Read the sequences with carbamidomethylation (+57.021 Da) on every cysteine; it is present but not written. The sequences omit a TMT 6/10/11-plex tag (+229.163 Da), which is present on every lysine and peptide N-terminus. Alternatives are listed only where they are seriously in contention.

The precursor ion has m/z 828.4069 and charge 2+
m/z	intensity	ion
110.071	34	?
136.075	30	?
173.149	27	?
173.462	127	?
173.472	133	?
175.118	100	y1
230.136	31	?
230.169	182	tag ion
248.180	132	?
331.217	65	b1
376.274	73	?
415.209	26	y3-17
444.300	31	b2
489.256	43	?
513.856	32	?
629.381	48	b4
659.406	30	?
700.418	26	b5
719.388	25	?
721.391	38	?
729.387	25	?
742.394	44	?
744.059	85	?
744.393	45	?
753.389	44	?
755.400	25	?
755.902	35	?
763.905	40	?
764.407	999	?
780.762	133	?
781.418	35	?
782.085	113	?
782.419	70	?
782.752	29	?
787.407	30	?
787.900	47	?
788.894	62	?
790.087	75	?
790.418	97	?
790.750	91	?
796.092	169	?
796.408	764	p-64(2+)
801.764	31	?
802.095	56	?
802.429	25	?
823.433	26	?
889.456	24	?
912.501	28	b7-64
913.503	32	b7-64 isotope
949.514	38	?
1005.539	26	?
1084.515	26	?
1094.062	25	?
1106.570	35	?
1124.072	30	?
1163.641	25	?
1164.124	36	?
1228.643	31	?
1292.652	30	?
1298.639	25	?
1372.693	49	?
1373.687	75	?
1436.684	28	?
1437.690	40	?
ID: TINAAM[Oxidation]ETM[Oxidation]WAR - 90%
Mods: oxidation on M6 and oxidation on M9 | Calculated monoisotopic mass: 1654.8010 Da | Matched intensity: 26% | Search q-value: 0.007 | From protein: Indoleamine 2,3-dioxygenase-like protein (CTHT_0051700, G0SDG5) | Location: 248-259 | Organism: Chaetomium thermophilum | Observed mass: 1654.799 Da

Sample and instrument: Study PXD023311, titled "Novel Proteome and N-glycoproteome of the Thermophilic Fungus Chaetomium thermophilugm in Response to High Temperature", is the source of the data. Source species: Thermochaetoides thermophila. Digestion: trypsin. Instrument used: Q Exactive Plus. Fragmentation used: HCD.